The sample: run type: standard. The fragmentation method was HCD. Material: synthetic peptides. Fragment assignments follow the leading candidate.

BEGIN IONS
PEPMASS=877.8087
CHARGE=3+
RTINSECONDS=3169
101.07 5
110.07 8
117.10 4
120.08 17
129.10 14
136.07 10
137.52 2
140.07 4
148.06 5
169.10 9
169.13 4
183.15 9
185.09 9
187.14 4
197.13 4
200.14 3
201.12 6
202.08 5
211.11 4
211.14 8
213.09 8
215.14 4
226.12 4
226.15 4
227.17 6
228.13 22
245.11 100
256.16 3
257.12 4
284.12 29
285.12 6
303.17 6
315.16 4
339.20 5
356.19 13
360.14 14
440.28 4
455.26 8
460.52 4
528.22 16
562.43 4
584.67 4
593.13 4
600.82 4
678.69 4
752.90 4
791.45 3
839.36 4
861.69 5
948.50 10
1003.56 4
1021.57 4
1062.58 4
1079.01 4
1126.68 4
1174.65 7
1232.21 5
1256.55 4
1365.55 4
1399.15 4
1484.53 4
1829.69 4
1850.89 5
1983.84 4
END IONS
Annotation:
148.06: y1 +E
245.11: y2 +P
360.14: y3 +D
528.22: y5 +PA
228.13: b2 +VQ
356.19: b3 +Q
455.26: b4 +V
1174.65: b10
211.11: b2-17
200.14: a2
169.10: int PA
169.13: int VP-28
185.09: int DP-28
197.13: int VP
202.08: int SN
213.09: int DP
227.17: int IL
257.12: int QQ
284.12: int PAD
315.16: int SNL
101.07: imm(Q)
110.07: imm(H)
120.08: imm(F)
Call: VQQVIENHILKLFQSNLVPADPE - strong, 90%
Elemental formula: C119H191N31O36 | Mass error: -1.0 ppm | Precursor neutral mass: 2630.404 Da